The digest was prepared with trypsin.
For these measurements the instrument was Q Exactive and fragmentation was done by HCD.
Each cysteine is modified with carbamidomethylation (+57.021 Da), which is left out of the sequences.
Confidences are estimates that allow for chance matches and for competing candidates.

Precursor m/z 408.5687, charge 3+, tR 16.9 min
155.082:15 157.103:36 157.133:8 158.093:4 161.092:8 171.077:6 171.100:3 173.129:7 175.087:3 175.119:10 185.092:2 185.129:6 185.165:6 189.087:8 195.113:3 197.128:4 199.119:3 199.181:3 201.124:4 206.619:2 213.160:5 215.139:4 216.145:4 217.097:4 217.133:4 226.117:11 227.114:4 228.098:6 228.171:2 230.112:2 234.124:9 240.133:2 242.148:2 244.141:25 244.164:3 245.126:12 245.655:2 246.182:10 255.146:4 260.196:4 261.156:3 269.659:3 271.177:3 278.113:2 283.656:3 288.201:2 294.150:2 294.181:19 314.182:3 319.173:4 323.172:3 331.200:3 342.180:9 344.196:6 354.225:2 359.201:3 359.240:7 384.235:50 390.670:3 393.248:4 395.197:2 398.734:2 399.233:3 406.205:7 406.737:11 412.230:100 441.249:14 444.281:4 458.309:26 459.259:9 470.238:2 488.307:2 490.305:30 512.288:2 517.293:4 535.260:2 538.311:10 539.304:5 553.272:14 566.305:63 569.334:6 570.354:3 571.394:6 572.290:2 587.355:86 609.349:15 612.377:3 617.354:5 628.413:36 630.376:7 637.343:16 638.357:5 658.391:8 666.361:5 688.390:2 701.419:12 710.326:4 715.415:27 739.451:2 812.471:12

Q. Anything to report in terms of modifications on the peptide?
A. The answer is no.

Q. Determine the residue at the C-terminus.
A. Lysine (K).

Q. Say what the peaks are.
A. y2 +VK (246.18) | y3 +F (393.25) | y3++ (197.13) | y4 +P (490.31) | y4++ (245.66) | y5 +P (587.36) | y5++ (294.18) | y6 +A (658.39) | y7 +G (715.42) | y8 +P (812.47) | y8++ (406.74) | b2 +RS (244.14) | b3++ +P (171.10) | b4 +A (412.23) | b4++ (206.62) | b5++ +P (255.15) | b6 +G (566.31) | b6++ (283.66) | b7 +A (637.34) | b7++ (319.17) | y2-H2O (228.17) | b2-NH3 (227.11) | a2 (216.15) | a4 (384.24) | a6 (538.31) | a7 (609.35) | internal PG (155.08) | internal SP (185.09) | internal PP (195.11) | internal PF-CO (217.13) | internal APG (226.12) | internal PF (245.13) | internal PAPG (323.17) | internal PPF (342.18) | internal PFV (344.20) | internal PPFV (441.25)

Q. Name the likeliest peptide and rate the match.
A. RSPAPGAPPFVK
Certainty: very strong, 99%